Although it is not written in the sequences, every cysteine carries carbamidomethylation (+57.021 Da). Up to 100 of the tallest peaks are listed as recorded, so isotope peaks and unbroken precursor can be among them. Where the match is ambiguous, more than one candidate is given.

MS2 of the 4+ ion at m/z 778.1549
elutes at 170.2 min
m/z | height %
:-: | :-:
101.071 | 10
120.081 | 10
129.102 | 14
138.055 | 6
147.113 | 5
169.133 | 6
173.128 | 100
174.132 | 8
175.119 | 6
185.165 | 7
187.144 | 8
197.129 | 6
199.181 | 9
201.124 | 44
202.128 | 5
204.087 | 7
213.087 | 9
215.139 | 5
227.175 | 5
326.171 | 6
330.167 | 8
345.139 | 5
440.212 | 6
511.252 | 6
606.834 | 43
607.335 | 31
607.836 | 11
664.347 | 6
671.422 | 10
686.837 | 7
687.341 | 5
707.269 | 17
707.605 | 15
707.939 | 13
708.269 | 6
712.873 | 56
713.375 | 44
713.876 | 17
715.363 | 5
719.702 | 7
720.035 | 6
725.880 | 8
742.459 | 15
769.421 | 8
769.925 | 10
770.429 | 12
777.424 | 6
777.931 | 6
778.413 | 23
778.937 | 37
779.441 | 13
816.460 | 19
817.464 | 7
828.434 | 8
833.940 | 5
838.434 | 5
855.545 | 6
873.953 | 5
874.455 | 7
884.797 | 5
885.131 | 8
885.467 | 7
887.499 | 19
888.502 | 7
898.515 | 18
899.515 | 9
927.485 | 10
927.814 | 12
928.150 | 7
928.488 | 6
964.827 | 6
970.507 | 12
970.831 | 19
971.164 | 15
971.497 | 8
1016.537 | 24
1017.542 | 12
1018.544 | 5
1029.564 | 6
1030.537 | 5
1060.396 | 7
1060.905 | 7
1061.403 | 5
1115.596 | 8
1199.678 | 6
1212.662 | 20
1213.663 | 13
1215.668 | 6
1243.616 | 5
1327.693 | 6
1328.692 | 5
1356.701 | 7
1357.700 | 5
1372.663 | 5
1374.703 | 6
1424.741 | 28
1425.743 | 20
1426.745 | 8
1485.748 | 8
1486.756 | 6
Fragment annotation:
- 175.119: y1
- 816.460: y7
- 887.499: y8
- 1016.537: y9
- 1115.596: y10
- 1212.662: y11
- 606.834: y11 2+
- 1327.693: y12
- 664.347: y12 2+
- 1424.741: y13
- 712.873: y13 2+
- 769.421: y14 2+
- 833.940: y15 2+
- 884.797: y24 3+
- 927.485: y26 3+
- 970.507: y27 3+
- 201.124: b2
- 330.167: b3
- 1243.616: b12
- 874.455: y16-H2O 2+
- 440.212: b5-H2O
- 173.128: a2
- 169.133: int. PV-CO
- 187.144: int. LT-CO
- 197.129: int. PV
- 213.087: int. PD
- 215.139: int. LT
- 326.171: int. IPD
- 101.071: imm. Q
- 174.132: a2 isotope
- 202.128: b2 isotope
- 607.335: y11 2+ isotope
- 607.836: y11 2+ 2nd isotope
- 713.375: y13 2+ isotope
- 713.876: y13 2+ 2nd isotope
- 769.925: y14 2+ isotope
- 770.429: y14 2+ 2nd isotope
- 817.464: y7 isotope
- 885.131: y24 3+ isotope
- 885.467: y24 3+ 2nd isotope
- 888.502: y8 isotope
- 927.814: y26 3+ isotope
- 928.150: y26 3+ 2nd isotope
- 928.488: y26 3+ 3rd isotope
- 1017.542: y9 isotope
- 1018.544: y9 2nd isotope
- 1213.663: y11 isotope
- 1328.692: y12 isotope
- 1425.743: y13 isotope
- 1426.745: y13 2nd isotope
First choice: TVEGAGLTEEQKTVEIPDPVEAGEEVKVR
Certainty: 99%
Modifications: none
Molecular formula: C133H221N35O50
Theoretical neutral mass: 3108.5827 Da
Precursor error: +2.5 ppm
Backbone bonds with an ion: 14 of 28
Protein match: Protein-glutamine gamma-glutamyltransferase 2 (TGM2, P21980)
Residues: 623-651
Protein's organism: Homo sapiens
Neutral mass: 3108.590 Da
Residues the ladder does not order: T1-V2, G4-A5, G6-K12, T13-V14, G23-V28

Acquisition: Organism: Homo sapiens. Sample conditions: strain: HCC1937; material: cells; extract: HLA class I bound peptides (immunoprecipitation); method: Q Exactive. The experiment used HCD for fragmentation.